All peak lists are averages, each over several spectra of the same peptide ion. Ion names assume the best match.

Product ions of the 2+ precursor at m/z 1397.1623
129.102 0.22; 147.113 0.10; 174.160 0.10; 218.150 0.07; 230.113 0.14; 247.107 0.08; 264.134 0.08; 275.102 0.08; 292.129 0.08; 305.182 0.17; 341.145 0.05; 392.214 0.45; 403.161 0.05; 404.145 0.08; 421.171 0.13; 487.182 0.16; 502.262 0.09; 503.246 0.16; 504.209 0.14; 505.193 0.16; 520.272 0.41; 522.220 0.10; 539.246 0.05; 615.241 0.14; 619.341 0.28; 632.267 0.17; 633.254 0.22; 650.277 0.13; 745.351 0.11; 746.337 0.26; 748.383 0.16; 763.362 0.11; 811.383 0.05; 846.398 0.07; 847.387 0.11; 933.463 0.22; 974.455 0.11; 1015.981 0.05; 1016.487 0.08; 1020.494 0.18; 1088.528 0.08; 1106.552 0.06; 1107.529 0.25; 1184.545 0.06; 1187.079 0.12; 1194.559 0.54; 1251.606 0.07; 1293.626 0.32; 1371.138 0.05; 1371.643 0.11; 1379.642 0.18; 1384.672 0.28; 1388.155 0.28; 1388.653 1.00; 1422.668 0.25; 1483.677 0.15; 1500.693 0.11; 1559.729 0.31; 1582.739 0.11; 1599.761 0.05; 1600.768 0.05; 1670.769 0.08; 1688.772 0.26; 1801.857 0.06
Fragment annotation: 147.113 is y1+ +K, 218.150 is y2+ +A, 305.182 is y3+ +S, 392.214 is y4+ +S, 520.272 is y5+ +Q, 619.341 is y6+ +V, 748.383 is y7+ +E, 933.463 is y9+ +GQ, 1020.494 is y10+ +S, 1107.529 is y11+ +S, 1194.559 is y12+ +S, 1293.626 is y13+ +V, 1422.668 is y14+ +E, 1559.729 is y15+ +H, 1688.772 is y16+ +E, 1801.857 is y17+ +I, 1015.981 is y19++ +TQ, 1187.079 is y22++ +TQI, 1251.606 is y23++ +E, 292.129 is b2+ +QY, 421.171 is b3+ +E, 522.220 is b4+ +T, 650.277 is b5+ +Q, 763.362 is b6+ +I, 1371.643 is b11+, 1500.693 is b12+ +E, 1599.761 is b13+ +V, 129.102 is y1-H2O+, 502.262 is y5-H2O+, 503.246 is y5-NH3+, 1670.769 is y16-H2O+, 275.102 is b2-NH3+, 403.161 is b3-H2O+, 404.145 is b3-NH3+, 504.209 is b4-H2O+, 505.193 is b4-NH3+, 632.267 is b5-H2O+, 633.254 is b5-NH3+, 745.351 is b6-H2O+, 746.337 is b6-NH3+, 846.398 is b7-H2O+, 847.387 is b7-NH3+, 974.455 is b8-H2O+, 1088.528 is b9-NH3+, 1483.677 is b12-NH3+, 1582.739 is b13-NH3+, 264.134 is a2+, 1388.155 is precursor-H2O++, 1388.653 is precursor-NH3++, 230.113 is internal-TQ, 1016.487 is y19++ iso1, 1600.768 is b13+ iso1
Interpretation: QYETQITQIEHEVSSSGQEVQSSAK [very strong, 99%]
PTMs: none; Elemental formula: C116H185N33O47; Share of listed intensity explained: 88%; Cleavages seen: 21 of 24; Taxon: Homo sapiens

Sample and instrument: The sample comes from Homo sapiens. MS2 fragmentation method: HCD.